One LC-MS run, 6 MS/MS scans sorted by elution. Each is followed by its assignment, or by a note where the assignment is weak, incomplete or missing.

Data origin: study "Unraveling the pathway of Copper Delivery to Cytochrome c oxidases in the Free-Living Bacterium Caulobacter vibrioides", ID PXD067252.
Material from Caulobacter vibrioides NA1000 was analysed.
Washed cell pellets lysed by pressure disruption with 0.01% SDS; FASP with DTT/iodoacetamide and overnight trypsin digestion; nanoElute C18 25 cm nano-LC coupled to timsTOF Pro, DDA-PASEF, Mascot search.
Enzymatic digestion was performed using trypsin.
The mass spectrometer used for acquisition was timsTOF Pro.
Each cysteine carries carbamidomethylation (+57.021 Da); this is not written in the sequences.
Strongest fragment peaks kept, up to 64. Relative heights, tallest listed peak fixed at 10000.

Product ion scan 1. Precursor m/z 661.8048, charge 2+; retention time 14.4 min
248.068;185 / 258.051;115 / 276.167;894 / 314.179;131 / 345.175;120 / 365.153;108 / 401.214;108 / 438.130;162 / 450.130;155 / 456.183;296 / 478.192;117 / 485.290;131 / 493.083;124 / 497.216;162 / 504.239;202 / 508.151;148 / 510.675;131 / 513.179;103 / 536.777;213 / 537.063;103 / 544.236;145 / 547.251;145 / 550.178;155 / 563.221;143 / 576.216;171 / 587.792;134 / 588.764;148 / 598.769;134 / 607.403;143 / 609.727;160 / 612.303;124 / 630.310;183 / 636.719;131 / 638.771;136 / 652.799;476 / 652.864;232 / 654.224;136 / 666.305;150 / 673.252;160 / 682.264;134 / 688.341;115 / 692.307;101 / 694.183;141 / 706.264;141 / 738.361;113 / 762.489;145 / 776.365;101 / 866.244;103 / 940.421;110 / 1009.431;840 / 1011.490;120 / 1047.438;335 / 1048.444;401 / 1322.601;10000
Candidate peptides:
1) KGGASCEIEN[Deamidated]TR 30%
Fragment assignments:
276.167  y2
314.179  b4
401.214  b5
652.799  precursor-H2O^2+
673.252  b7-NH3
1009.431  y8
1047.438  b10
1048.444  b10 13C
1322.601  precursor

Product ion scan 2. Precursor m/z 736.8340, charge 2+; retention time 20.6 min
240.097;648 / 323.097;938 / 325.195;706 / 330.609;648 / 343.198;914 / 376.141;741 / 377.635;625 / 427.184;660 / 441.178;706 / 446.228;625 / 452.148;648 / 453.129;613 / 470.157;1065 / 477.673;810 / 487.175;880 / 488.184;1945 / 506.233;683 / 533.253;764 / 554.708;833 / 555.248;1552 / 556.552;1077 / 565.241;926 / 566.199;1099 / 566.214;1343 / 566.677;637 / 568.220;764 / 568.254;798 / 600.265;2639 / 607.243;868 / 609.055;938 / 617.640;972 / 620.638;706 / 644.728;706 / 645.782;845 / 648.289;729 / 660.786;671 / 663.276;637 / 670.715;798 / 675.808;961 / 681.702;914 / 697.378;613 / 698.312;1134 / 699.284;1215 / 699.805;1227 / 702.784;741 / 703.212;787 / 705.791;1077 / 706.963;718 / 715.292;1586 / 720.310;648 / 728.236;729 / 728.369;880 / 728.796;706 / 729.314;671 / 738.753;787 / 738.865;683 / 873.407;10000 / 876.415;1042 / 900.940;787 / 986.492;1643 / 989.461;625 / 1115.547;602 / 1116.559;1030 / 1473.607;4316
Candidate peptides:
1) NN[Deamidated]EQLPQDSAEAR 35%
2) N[Deamidated]NEQLPQDSAEAR 20%
3) NNEQ[Deamidated]LPQDSAEAR 20%
Same sequence; the site is what is uncertain.
Fragment assignments for the first candidate:
446.228  y4
470.157  b4-NH3
487.175  b4
600.265  b5
648.289  y6
873.407  y8
986.492  y9

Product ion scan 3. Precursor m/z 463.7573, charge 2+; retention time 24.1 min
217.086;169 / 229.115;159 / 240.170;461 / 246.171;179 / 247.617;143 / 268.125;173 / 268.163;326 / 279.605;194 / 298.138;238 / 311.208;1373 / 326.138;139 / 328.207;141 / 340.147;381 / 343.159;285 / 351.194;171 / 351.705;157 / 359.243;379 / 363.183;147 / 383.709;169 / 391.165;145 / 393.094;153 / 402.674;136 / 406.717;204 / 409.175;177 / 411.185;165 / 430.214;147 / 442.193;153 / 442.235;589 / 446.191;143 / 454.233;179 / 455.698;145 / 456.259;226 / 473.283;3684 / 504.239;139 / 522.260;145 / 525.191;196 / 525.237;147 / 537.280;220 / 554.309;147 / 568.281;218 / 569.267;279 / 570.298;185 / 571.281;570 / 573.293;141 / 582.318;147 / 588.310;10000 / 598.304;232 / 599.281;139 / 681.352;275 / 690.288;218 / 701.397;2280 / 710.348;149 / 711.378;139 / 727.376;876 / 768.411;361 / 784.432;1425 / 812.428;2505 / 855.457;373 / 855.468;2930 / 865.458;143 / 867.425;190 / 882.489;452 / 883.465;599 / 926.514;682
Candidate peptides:
1) AAT[Dehydrated]LDNIAR 90%
Fragment assignments:
343.159  int(LDN)
351.194  y6^2+
359.243  y3
383.709  y7-H2O^2+
454.233  b5
456.259  y4-NH3
473.283  y4
568.281  b6
570.298  y5-H2O
571.281  y5-NH3
588.310  y5
681.352  b7
701.397  y6
784.432  y7
855.468  y8

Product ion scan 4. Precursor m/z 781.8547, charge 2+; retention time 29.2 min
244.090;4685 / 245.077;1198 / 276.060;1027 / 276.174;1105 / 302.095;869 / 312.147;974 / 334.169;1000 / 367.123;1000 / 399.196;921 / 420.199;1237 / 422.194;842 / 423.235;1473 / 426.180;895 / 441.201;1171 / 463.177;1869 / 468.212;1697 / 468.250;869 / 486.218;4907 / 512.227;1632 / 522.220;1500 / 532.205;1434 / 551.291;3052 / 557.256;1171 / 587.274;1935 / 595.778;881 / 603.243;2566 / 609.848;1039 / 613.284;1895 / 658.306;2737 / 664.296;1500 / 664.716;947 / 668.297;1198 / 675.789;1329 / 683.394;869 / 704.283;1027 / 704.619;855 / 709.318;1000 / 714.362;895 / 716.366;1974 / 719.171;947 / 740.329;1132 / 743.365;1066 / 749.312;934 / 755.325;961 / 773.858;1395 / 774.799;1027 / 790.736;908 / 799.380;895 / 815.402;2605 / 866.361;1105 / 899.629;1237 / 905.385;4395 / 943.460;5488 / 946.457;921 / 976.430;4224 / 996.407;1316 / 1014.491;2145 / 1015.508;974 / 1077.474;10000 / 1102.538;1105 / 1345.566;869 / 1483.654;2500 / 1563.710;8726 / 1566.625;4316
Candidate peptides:
1) AGDELTAYQ[Deamidated]TSYDK 90%
Fragment assignments:
244.090  b3
302.095  int(GDE)
468.212  b5-H2O
486.218  b5
512.227  y4
587.274  b6
595.778  y10^2+
613.284  y5
658.306  b7
905.385  y7
976.430  y8
1077.474  y9

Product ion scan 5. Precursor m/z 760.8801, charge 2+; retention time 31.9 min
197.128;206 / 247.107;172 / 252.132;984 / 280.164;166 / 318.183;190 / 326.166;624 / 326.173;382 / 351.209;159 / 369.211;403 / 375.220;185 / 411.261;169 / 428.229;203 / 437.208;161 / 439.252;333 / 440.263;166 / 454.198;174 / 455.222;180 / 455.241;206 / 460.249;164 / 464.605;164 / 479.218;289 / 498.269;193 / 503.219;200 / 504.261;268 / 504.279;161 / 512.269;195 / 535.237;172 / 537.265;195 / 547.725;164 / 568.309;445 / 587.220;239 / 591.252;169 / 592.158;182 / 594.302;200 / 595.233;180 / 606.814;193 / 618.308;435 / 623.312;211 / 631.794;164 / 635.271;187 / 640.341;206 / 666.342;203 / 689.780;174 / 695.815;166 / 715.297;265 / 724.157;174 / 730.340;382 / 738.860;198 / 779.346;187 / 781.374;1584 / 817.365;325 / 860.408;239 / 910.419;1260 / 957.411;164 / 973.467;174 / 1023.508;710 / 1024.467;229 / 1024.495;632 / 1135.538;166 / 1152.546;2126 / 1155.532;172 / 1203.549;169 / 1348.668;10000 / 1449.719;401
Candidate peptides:
1) ATPVELEYNQ[Deamidated]VEK 75%
2) ATPVELEYN[Deamidated]QVEK 20%
Same sequence; the site is what is uncertain.
Fragment assignments for the first candidate:
197.128  int(PV)
252.132  b3-H2O
326.173  int(PVE)
351.209  b4-H2O
369.211  b4
375.220  y3
504.261  y4
535.237  int(ELEY)
618.308  y5
781.374  y6
910.419  y7
1023.508  y8
1152.546  y9
1348.668  y11
1449.719  y12

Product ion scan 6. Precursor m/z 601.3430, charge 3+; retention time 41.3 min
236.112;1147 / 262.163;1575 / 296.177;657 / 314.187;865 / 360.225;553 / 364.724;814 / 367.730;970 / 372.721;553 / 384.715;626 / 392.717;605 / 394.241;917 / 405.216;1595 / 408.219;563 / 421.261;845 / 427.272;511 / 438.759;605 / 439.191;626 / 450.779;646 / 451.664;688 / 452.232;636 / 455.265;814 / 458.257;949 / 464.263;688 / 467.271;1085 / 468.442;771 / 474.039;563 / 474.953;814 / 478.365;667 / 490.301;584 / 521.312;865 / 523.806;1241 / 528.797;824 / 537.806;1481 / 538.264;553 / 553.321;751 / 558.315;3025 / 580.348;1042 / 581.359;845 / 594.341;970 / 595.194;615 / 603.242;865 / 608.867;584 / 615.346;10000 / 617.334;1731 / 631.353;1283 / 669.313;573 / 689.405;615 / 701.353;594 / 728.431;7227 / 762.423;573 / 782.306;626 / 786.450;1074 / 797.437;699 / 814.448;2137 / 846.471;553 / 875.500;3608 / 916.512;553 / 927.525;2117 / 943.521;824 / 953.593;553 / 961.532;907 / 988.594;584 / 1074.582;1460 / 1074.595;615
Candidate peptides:
1) PSKPIGSFLFLGPTGVGK 90%
Fragment assignments:
262.163  b5^2+
360.225  y4
364.724  y8^2+
405.216  int(IGSF)
455.265  b9-H2O^2+
464.263  b9^2+
521.312  int(FLFL)
528.797  b10-H2O^2+
537.806  b10^2+
558.315  y6
580.348  b6
594.341  b11^2+
615.346  y7
631.353  y13-H2O^2+
728.431  y8
786.450  a8
814.448  b8
875.500  y9
927.525  b9
988.594  y10
1074.595  b10